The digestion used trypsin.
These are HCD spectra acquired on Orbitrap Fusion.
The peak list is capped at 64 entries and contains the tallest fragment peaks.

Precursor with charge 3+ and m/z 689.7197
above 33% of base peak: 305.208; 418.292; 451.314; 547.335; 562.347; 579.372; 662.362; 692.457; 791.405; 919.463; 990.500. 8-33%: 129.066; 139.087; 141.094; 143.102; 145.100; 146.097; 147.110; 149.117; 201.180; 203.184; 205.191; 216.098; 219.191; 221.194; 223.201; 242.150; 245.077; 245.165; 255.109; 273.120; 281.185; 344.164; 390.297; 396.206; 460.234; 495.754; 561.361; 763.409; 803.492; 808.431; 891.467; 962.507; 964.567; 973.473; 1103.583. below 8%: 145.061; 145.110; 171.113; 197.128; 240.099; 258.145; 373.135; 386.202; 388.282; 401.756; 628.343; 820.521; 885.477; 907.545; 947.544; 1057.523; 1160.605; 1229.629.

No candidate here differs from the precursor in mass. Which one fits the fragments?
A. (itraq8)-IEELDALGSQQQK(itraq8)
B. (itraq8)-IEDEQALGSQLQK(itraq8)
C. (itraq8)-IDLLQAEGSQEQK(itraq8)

Choice B ((itraq8)-IEDEQALGSQLQK(itraq8)). Totals of matched b and y ions: 4 for A, 14 for B and 3 for C.

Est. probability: 0.99
Fragment matches: 145.06 internal-GS | 171.11 internal-LG | 216.10 internal-SQ | 242.15 internal-QL | 245.08 internal-ED | 255.11 internal-GSQ-H2O | 258.15 internal-LGS | 273.12 internal-GSQ | 373.14 internal-DEQ | 386.20 internal-LGSQ | 390.30 a1 | 418.29 b1 | 451.31 y1 | 547.34 b2 | 561.36 y2-H2O | 562.35 y2-NH3 | 579.37 y2 | 662.36 b3 | 692.46 y3 | 763.41 a4 | 791.41 b4 | 803.49 y4-NH3 | 820.52 y4 | 891.47 a5 | 907.55 y5 | 919.46 b5 | 947.54 y6-NH3 | 962.51 a6 | 964.57 y6 | 973.47 b6-NH3 | 990.50 b6 | 1103.58 b7 | 1160.61 b8 | 1229.63 b9-H2O